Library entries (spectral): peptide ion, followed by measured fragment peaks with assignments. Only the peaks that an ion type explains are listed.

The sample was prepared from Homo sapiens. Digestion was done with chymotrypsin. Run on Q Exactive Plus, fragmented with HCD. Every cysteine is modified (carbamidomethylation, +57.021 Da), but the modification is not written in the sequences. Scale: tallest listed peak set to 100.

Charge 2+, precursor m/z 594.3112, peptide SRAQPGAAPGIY
[101.071, 6] [Imm-Q]
[136.076, 24] [Imm-Y]
[143.118, 6] [int(GI-CO)]
[155.081, 38] [int(PG)]
[171.112, 4] [int(GI)]
[182.081, 29] [y1]
[226.119, 8] [int(QP)]
[240.134, 4] [int(AAP)]
[268.165, 33] [int(PGI)]
[295.164, 12] [y2]
[297.156, 4] [int(AQP)]
[334.676, 8] [b7^2]
[370.196, 15] [b8^2]
[415.241, 4] [a4]
[443.235, 18] [b4]
[447.230, 9] [b10^2]
[449.239, 45] [y4]
[503.773, 4] [b11^2]
[520.278, 5] [y5]
[585.308, 4] [p-H2O^2]
[597.311, 5] [b6]
[640.352, 6] [a7]
[668.347, 26] [b7]
[711.389, 45] [a8]
[739.384, 100] [b8]
[745.384, 4] [y8]
[865.467, 4] [a10]
[893.458, 68] [b10]
[978.548, 19] [a11]
[1006.543, 19] [b11]
Probability: 99%

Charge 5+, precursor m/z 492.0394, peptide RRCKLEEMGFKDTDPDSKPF
[102.055, 11] [Imm-E]
[104.053, 12] [Imm-M]
[120.081, 54] [Imm-F]
[166.086, 32] [y1]
[189.087, 6] [int(DT-CO)]
[198.124, 6] [int(SK-H2O)]
[199.071, 9] [int(DT-H2O)]
[213.087, 15] [int(DP)]
[216.134, 13] [int(SK)]
[217.082, 9] [int(DT)]
[263.138, 86] [y2]
[300.119, 8] [int(PDS)]
[313.150, 14] [int(DSK-H2O)]
[331.159, 7] [int(DSK)]
[336.670, 9] [y6-H2O^2]
[345.676, 87] [y6^2]
[391.235, 8] [y3]
[422.237, 8] [b6^2]
[428.213, 20] [int(PDSK)]
[478.265, 27] [y4]
[486.754, 39] [b7^2]
[517.589, 23] [b12^3]
[551.272, 30] [b13^3]
[575.272, 10] [y10^2]
[580.785, 15] [b9^2]
[589.615, 100] [b14^3]
[593.293, 38] [y5]
[654.320, 45] [b10^2]
[690.344, 30] [y6]
[718.367, 15] [b11^2]
[775.880, 16] [b12^2]
Probability: 99%

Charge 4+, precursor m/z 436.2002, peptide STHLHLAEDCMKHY
[104.053, 9] [Imm-M]
[110.071, 72] [Imm-H]
[133.043, 10] [Imm-C(cam)]
[136.076, 100] [Imm-Y]
[161.092, 18] [a2]
[182.081, 69] [y1]
[189.087, 10] [b2]
[319.139, 27] [y2]
[326.144, 19] [b3]
[369.655, 9] [y5^2]
[388.211, 12] [int(HLH)]
[439.231, 9] [b4]
[482.685, 10] [y7-H2O^2]
[518.571, 17] [y12^3]
[527.209, 29] [y8^2]
[548.297, 11] [a5]
[576.284, 13] [b5]
[583.747, 10] [y9^2]
[1053.406, 9] [y8]
Probability: 99%